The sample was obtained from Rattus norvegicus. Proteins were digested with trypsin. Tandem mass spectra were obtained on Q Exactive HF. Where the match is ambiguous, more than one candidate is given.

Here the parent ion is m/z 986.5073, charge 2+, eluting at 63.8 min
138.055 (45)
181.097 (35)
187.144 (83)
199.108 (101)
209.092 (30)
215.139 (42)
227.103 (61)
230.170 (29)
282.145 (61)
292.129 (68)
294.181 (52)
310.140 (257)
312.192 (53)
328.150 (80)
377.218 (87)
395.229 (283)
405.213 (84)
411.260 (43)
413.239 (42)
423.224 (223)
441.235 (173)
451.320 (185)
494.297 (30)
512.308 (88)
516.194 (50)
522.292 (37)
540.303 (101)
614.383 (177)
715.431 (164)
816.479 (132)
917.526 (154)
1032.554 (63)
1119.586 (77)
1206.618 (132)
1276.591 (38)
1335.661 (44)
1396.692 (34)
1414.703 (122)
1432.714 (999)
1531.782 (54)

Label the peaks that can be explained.
y1 +K[TMTpro] 451.320, y2 +Y 614.383, y3 +T 715.431, y4 +T 816.479, y5 +T 917.526, y6 +D 1032.554, y7 +S 1119.586, y8 +S 1206.618, y9 +E 1335.661, y10 +P 1432.714, y11 +V 1531.782, b2 +EP 227.103, b3 +T 328.150, b4 +L 441.235, b5 +V 540.303, y10-H2O 1414.703, b2-H2O 209.092, b3-H2O 310.140, b4-H2O 423.224, b5-H2O 522.292, a2 199.108, a4 413.239, a5 512.308, internal-TL-CO 187.144, internal-TL 215.139, internal-PTL-H2O 294.181, internal-PTL 312.192, internal-PTLV 411.260, internal-PESSD 516.194

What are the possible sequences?
EPTLVPESSDTTTYK[TMTpro]
Certainty: confident